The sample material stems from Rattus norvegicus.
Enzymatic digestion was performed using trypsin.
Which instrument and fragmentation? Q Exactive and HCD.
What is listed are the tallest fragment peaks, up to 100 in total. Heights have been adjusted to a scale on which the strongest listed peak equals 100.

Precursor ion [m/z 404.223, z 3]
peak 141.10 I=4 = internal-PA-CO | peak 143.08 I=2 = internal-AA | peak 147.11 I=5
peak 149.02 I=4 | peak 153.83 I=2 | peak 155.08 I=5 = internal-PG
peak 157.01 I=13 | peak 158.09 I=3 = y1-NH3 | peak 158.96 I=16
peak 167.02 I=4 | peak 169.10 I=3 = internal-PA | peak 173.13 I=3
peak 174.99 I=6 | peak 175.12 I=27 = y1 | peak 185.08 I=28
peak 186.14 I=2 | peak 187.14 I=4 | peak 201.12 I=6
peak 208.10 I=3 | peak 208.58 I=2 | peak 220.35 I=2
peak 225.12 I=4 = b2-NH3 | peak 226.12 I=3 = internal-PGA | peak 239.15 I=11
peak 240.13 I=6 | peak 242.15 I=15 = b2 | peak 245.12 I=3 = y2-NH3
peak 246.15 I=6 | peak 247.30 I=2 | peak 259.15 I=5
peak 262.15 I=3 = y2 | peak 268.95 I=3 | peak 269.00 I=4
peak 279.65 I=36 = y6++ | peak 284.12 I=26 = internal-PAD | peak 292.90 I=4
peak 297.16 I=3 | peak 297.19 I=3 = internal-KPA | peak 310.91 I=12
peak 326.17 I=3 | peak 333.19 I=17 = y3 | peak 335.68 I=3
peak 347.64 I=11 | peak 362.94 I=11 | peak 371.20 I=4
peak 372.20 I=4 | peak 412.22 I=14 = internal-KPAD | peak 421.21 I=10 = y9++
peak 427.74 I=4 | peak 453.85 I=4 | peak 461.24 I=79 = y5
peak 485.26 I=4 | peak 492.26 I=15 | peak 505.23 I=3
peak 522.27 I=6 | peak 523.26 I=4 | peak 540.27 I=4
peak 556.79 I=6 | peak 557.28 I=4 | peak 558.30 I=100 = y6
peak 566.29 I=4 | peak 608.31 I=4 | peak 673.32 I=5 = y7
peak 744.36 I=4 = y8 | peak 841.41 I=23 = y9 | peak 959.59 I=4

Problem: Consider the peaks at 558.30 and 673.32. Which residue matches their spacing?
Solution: Observed 115.02, residue mass 115.03, matched to aspartate (D).

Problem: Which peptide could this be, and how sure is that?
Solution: LQKPADPGAASR
Est. probability: 99%

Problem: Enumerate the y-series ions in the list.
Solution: y1, y2, y3, y5, y6, y7, y8 and y9.

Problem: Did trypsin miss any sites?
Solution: No, none.